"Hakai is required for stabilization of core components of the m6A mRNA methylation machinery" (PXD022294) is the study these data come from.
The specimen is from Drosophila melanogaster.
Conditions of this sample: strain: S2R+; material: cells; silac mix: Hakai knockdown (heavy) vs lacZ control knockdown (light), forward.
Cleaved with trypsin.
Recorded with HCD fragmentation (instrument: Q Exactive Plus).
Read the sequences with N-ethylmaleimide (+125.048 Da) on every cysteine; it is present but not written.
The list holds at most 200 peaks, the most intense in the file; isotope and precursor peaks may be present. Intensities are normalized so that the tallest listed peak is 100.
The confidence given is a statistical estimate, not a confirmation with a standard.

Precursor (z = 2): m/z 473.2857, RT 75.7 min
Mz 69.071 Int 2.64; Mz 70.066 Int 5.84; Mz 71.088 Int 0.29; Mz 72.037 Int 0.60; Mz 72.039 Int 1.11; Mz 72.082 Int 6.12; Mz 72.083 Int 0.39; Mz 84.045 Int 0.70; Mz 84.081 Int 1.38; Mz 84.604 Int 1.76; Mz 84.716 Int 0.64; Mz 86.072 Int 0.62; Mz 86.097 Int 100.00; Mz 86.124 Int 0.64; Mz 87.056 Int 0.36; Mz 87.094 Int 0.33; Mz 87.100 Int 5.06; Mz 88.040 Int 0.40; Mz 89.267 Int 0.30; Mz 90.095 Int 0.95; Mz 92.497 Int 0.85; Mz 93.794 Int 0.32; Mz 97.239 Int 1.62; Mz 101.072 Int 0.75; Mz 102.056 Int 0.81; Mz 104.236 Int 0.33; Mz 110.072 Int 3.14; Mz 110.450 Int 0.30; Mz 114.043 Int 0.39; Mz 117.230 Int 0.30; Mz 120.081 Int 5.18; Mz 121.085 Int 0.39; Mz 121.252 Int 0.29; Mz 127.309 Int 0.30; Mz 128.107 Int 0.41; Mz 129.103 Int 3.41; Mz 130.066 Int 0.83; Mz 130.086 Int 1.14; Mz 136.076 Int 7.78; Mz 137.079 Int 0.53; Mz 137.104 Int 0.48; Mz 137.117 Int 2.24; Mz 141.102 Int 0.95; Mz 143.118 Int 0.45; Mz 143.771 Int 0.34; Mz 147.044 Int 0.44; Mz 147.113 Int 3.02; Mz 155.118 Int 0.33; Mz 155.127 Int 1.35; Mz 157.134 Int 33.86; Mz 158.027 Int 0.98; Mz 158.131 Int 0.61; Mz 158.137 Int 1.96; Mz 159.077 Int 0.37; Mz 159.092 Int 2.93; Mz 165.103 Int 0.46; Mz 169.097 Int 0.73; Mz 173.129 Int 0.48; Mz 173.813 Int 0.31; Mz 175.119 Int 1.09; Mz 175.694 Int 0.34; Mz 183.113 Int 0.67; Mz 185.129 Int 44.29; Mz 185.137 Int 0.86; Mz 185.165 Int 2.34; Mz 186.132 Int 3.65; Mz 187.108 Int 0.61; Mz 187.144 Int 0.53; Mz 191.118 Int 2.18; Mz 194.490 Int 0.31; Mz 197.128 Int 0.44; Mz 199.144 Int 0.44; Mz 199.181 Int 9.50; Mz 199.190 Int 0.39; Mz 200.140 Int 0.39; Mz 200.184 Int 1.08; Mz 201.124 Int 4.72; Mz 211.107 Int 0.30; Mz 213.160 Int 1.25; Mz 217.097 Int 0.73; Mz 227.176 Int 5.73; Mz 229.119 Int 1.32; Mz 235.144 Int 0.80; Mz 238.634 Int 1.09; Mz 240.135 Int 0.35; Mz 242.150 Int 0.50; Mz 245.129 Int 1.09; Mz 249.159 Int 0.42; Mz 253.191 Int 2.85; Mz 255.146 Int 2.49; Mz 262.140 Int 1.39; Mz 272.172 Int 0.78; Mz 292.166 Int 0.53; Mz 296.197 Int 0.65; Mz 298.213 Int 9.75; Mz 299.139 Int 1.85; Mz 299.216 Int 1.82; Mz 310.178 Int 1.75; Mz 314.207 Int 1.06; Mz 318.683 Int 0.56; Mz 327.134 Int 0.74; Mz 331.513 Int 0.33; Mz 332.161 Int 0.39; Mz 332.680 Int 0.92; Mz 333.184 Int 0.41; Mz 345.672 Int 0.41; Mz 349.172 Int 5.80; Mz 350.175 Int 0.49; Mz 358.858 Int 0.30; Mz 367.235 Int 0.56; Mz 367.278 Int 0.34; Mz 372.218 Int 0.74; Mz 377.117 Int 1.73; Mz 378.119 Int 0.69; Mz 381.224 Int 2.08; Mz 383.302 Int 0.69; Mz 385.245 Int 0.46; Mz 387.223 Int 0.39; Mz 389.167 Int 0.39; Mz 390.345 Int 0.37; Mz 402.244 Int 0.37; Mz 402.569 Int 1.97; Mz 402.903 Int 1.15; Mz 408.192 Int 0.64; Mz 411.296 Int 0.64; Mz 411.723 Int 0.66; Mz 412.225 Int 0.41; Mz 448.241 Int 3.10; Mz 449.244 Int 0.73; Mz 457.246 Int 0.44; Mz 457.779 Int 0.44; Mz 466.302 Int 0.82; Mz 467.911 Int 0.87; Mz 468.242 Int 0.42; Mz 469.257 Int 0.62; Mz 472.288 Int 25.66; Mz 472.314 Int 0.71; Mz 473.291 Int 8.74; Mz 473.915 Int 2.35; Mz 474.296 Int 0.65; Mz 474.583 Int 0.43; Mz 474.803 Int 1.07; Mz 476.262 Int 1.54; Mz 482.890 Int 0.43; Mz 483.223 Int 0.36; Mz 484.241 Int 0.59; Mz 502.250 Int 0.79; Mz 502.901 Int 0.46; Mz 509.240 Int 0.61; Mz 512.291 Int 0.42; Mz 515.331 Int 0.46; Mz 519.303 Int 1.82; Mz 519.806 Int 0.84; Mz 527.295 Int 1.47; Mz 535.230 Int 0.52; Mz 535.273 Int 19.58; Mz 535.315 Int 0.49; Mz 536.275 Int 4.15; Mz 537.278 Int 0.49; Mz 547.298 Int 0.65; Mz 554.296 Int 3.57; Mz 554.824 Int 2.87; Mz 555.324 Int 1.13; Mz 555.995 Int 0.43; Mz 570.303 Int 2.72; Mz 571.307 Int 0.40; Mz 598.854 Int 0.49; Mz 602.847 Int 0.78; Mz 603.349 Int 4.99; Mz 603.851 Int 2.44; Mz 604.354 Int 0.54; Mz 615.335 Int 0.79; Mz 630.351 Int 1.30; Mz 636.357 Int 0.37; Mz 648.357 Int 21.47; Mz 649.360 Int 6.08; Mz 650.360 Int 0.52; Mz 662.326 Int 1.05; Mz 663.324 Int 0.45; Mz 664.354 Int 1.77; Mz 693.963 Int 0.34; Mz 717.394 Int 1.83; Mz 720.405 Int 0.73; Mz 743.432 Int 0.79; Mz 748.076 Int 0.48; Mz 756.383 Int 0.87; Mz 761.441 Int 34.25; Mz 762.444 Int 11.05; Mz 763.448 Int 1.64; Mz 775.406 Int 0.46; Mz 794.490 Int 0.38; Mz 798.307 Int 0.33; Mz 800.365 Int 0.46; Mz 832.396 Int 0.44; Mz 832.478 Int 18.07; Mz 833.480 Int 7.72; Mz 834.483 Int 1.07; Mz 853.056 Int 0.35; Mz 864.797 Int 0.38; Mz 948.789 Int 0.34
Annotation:
imm. V 72.082
imm. K-NH3 84.081
imm. L/I 86.097
imm. D 88.040
y1-H2O 129.103
y1-NH3 130.086
y1 147.113
a2 157.134
a2 isotope 158.137
int SV-H2O 169.097
int LS-CO 173.129
int LS-H2O 183.113
b2 185.129
b2 isotope 186.132
int SV 187.108
int LL-CO 199.181
int LL-CO isotope 200.184
int LS 201.124
int LL 227.176
y2 262.140
int LLS-H2O 296.197
b3 298.213
b3 isotope 299.216
int LLS 314.207
y3 349.172
y3 isotope 350.175
y7-H2O 2+ 372.218
y7 2+ 381.224
a4 383.302
int ALLS 385.245
int LSVS 387.223
int SVSD 389.167
b4 411.296
y4 448.241
y4 isotope 449.244
y5 535.273
y5 isotope 536.275
y5 2nd isotope 537.278
y6-H2O 630.351
y6 648.357
y6 isotope 649.360
y6 2nd isotope 650.360
y7-H2O 743.432
y7 761.441
y7 isotope 762.444
y7 2nd isotope 763.448
y8 832.478
y8 isotope 833.480
y8 2nd isotope 834.483
Matches:
1. IALLSVSDK (prob. 0.99)
Modified residues: none
Calculated mass: 944.5542 Da
Precursor mass error: +2.7 ppm
Explained intensity: 67%
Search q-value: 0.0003
From protein: Bifunctional purine biosynthesis protein ATIC (BEST:GH11240, Q9VC18)
Position in protein: 6-14